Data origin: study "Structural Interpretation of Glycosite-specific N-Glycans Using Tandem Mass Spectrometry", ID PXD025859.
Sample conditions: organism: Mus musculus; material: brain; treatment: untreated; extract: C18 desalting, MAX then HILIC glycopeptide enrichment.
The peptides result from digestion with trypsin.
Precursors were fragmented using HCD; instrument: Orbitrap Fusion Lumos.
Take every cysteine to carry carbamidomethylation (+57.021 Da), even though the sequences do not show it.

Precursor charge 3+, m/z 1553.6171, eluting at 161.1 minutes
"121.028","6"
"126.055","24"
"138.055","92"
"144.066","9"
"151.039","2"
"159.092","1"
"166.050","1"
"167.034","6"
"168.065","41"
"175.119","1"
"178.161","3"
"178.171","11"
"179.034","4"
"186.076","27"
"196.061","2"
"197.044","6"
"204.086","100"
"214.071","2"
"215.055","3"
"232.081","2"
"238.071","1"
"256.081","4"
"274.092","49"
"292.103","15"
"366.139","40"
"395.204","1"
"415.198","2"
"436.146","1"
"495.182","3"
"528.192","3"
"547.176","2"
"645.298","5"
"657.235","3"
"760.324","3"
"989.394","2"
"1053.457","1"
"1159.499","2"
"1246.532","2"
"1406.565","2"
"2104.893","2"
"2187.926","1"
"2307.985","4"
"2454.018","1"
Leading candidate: LDWLGN[Glycan:HexNAc5Hex5Fuc1NeuAc2]CSGLNDDSYGYR
ID confidence: 0.90
PTMs: an N-glycan of composition HexNAc5Hex5Fuc1NeuAc2 on N6 | Calculated mass: 4657.8053 Da | Error: +5.2 ppm | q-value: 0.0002 | Protein: Sodium/potassium-transporting ATPase subunit beta-1 (Atp1b1, P14094) | Position in protein: 153-170 | Organism: Mus musculus | Precursor neutral mass: 4657.829 Da | Stretches of unproven order: L1-W3, L4-N6, G9-L10, N11-D12, S14-Y15, G16-Y17
Peaks accounted for:
175.119 → y1
395.204 → y3
645.298 → y5
760.324 → y6
989.394 → y8
1159.499 → y10
1246.532 → y11
1406.565 → y12
415.198 → b3
138.055 → HexNAc fragment
144.066 → HexNAc fragment
168.065 → HexNAc-2H2O
186.076 → HexNAc-H2O
204.086 → HexNAc
274.092 → NeuAc-H2O
292.103 → NeuAc
366.139 → HexHexNAc
528.192 → Hex2HexNAc
657.235 → HexHexNAcNeuAc
2104.893 → Y0
2307.985 → Y1
2454.018 → Y1+Fuc
159.092 → imm W